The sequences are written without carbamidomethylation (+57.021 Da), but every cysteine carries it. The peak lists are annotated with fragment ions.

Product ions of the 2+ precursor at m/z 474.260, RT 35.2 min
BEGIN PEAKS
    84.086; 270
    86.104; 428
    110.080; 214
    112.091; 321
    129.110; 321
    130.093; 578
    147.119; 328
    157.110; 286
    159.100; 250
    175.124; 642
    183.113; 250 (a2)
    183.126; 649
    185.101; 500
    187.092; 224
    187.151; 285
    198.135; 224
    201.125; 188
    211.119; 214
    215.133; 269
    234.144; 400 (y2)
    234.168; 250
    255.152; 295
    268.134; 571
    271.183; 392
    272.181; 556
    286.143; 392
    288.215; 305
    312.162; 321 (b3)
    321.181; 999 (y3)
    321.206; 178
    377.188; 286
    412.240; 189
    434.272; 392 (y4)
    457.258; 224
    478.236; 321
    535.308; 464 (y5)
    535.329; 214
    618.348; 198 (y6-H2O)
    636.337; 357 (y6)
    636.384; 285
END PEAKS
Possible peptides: {"[Gln->pyro-Glu]-QVTTTISSK": "99%"}
Elemental formula: C40H70N10O16
Monoisotopic mass: 946.4971 Da
Neutral mass: 946.505 Da
Order not fixed by the main ion series: Q1-T3, S8-K9

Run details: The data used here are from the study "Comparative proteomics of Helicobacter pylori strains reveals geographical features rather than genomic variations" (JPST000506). Conditions of this sample: organism: Helicobacter pylori. The peptides result from digestion with trypsin.